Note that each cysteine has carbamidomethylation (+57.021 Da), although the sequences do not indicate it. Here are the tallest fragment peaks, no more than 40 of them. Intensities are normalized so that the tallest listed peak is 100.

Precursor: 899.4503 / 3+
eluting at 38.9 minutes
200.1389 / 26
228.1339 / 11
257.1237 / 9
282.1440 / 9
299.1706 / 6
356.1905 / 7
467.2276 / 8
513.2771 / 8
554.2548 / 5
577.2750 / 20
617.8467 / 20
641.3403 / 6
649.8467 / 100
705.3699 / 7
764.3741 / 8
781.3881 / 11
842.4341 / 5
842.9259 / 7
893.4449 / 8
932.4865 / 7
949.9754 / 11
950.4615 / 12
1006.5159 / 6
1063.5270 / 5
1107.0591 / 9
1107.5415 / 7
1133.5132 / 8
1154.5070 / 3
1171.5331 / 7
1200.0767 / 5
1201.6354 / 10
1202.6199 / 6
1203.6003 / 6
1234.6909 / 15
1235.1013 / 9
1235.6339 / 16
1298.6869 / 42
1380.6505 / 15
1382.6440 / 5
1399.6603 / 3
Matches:
* QVAGQSNINTGVNDPPTANIKPM(+15.99)SAR [99%]
PTMs: oxidation on M23; Molecular formula: C111H186N36O40S; Calculated mass: 2695.3348 Da; Matched intensity: 82%; Precursor neutral mass: 2695.329 Da
Assignments: 200.1389 a2, 228.1339 b2, 257.1237 int AGQ, 282.1440 b3-NH3, 299.1706 b3, 356.1905 b4, 467.2276 b5-NH3, 513.2771 y5-CH4SO, 554.2548 b6-NH3, 577.2750 y5, 617.8467 y12-CH4SO(2+), 641.3403 y12-NH3(2+), 649.8467 y12(2+), 705.3699 y6, 764.3741 y14(2+), 781.3881 b8-NH3, 842.4341 y16(2+), 893.4449 parent-H2O(3+), 932.4865 y8, 949.9754 y18(2+), 1006.5159 y19(2+), 1063.5270 y20(2+), 1107.0591 y21(2+), 1201.6354 y11, 1234.6909 y12-CH4SO, 1235.1013 y24(2+), 1298.6869 y12, 1380.6505 b14-H2O

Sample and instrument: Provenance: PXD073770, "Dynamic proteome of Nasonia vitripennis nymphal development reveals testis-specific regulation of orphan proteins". The sample is from Nasonia vitripennis. Protein cleavage by trypsin. Instrument = Q Exactive HF.